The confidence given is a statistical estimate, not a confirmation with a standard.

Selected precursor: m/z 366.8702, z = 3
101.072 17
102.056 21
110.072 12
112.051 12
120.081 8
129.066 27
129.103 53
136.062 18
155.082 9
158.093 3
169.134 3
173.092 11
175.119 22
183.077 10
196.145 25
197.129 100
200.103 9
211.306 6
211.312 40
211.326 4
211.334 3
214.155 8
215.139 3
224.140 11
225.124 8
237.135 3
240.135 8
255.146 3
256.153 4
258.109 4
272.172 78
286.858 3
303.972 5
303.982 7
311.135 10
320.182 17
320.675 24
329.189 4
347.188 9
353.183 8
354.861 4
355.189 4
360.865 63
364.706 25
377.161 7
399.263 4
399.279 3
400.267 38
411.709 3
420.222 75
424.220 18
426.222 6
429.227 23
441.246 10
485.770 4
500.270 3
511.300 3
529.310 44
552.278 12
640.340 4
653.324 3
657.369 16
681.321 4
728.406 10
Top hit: QIEAQEKPR, probability 99%
PTMs: none
Calculated monoisotopic mass: 1097.5829 Da
Mass error: +5.3 ppm
Backbone bonds with an ion: 8 of 8
Source protein: Spectrin beta chain, non-erythrocytic 1 (Sptbn1, Q62261)
Taxon: Mus musculus
Residues the ladder does not order: none
What each peak is:
175.12  y1 +R
272.17  y2 +P
400.27  y3 +K
529.31  y4 +E
657.37  y5 +Q
329.19  y5++
728.41  y6 +A
364.71  y6++
429.23  y7++ +E
485.77  y8++ +I
158.09  y1-NH3
255.15  y2-NH3
511.30  y4-H2O
256.15  y4-H2O++
640.34  y5-NH3
320.18  y5-H2O++
320.68  y5-NH3++
420.22  y7-H2O++
224.14  b2-H2O
225.12  b2-NH3
353.18  b3-H2O
424.22  b4-H2O
552.28  b5-H2O
681.32  b6-H2O
101.07  a1
214.16  a2
360.87  precursor-H2O+++
200.10  int(AQ)
258.11  int(QE)
102.06  immonium E

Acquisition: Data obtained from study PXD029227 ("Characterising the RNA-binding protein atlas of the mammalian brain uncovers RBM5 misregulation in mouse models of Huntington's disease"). Species of origin: Mus musculus. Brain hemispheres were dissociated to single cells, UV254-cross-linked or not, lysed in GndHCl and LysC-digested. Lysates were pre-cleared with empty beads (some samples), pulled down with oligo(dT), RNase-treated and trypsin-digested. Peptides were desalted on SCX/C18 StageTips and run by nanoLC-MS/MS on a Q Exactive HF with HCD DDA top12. Sample details: material: brain hemisphere dissociated cells; genotype: wild type (R6/2 littermate); treatment: UV cross-linked (254 nm); extract: oligo(dT) pull-down of RNA-bound peptides; method: Q Exactive HF, C18 nanoLC, DDA. Digestion protease: trypsin. The experiment used HCD for fragmentation.